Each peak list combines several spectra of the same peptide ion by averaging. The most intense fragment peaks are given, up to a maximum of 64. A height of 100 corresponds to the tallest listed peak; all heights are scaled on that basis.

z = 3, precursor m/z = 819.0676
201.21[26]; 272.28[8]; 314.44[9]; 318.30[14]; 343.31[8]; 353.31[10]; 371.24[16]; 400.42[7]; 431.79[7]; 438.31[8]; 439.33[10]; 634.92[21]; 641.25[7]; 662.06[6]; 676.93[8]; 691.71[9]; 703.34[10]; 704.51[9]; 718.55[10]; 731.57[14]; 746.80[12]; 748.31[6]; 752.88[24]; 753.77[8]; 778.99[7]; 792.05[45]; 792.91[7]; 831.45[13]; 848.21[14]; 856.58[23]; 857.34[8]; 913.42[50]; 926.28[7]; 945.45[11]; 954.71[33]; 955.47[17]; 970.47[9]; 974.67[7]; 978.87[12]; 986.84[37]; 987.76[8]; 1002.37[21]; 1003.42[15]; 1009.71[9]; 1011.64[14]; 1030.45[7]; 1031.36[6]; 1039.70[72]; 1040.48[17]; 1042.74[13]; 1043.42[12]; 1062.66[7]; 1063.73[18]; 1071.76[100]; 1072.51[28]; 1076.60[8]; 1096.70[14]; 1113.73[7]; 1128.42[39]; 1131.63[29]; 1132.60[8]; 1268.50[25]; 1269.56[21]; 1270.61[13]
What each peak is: 272.28 (y2 +PR), 400.42 (y3 +Q), 703.34 (y6 +SSE), 831.45 (y7 +Q), 945.45 (y8 +N), 1002.37 (y9 +G), 1131.63 (y10 +E), 1268.50 (y11 +H), 634.92 (y11++), 691.71 (y12++ +I), 748.31 (y13++ +N), 792.05 (y14++ +S), 856.58 (y15++ +E), 913.42 (y16++ +I), 986.84 (y17++ +M[+15.9949]), 1043.42 (y18++ +L), 1071.76 (y19++ +G), 1128.42 (y20++ +I), 201.21 (b2 +SI), 371.24 (b4 +IG), 1062.66 (y19-H2O++), 353.31 (b4-H2O), 718.55 (b13-H2O++), 1003.42 (y9 13C), 1132.60 (y10 13C), 1269.56 (y11 13C)
Hits:
1. SIIGLM[+15.9949]IESNIHEGNQSSEQPR (secure, 99%)
Elemental formula: C101H167N31O38S | Calculated mass: 2454.1809 Da | Cleavages seen: 17 of 21 | Protein match: Phospho-2-dehydro-3-deoxyheptonate aldolase, Tyr-sensitive (aroF, P00888) | Protein's organism: Escherichia coli

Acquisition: Sample species: Escherichia coli. How were the ions fragmented? By HCD. Fragment masses are of low resolution, good to about 0.5 m/z.